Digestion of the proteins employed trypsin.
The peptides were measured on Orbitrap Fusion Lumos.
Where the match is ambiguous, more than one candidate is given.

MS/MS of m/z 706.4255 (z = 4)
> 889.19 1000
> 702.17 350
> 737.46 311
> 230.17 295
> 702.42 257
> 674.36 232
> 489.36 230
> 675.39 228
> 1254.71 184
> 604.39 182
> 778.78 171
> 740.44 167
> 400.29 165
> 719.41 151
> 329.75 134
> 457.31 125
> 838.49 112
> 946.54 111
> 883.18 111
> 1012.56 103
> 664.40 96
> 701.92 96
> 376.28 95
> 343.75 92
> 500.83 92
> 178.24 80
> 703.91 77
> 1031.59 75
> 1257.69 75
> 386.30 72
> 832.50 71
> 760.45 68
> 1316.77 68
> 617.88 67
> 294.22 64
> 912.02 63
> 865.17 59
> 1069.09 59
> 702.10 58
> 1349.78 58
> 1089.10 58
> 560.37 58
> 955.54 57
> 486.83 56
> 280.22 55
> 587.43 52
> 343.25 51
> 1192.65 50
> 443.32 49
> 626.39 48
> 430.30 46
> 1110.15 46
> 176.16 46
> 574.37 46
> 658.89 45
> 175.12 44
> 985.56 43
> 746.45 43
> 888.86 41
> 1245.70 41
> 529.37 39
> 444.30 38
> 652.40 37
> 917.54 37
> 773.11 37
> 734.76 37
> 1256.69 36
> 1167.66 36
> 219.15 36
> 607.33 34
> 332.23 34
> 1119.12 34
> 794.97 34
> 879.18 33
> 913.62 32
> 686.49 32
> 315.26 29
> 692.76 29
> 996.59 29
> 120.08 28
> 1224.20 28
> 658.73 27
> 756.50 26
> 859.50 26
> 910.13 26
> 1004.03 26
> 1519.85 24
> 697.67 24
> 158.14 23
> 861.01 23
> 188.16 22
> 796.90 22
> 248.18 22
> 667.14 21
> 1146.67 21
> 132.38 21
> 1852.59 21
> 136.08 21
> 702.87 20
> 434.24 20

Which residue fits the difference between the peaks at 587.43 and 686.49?
Gap of 99.06 observed, consistent with residue mass 99.07 for valine (V).

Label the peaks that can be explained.
376.28 is y1, 489.36 is y2, 604.39 is y3, 719.41 is y4, 832.50 is y5, 946.54 is y6, 652.40 is y7 2+, 737.46 is y9 2+, 794.97 is y10 2+, 838.49 is y11 2+, 912.02 is y12 2+, 955.54 is y13 2+, 1012.56 is y14 2+, 1069.09 is y15 2+, 587.43 is b1, 294.22 is b1 2+, 686.49 is b2, 343.75 is b2 2+, 400.29 is b3 2+, 913.62 is b4, 457.31 is b4 2+, 500.83 is b5 2+, 574.37 is b6 2+, 617.88 is b7 2+, 1349.78 is b8, 675.39 is b8 2+, 703.91 is b9 2+, 760.45 is b10 2+, 626.39 is b11 3+, 664.40 is b12 3+, 702.10 is b13 3+, 1110.15 is b14 2+, 740.44 is b14 3+, 1167.66 is b15 2+, 778.78 is b15 3+, 1224.20 is b16 2+, 701.92 is p-H2O 4+, 702.17 is p-NH3 4+, 120.08 is F immonium, 230.17 is intact tag, 702.42 is p-NH3 4+ iso1

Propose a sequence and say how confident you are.
[+229.1629]-K[+229.1629]VLNSFSDGLK[+229.1629]NIDDLK[+229.1629]
Estimated confidence: confident, 99%

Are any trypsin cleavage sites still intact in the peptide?
2, C-terminal to K1 and K11.

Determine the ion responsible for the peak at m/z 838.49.
m/z 838.49 corresponds to y11 2+, i.e. the last 11 residues (SDGLKNIDDLK), charge 2+.

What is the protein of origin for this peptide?
Hemoglobin subunit beta-A/B (HBB, P07412), residues 66 to 82; number of other genes with the same peptide: 1.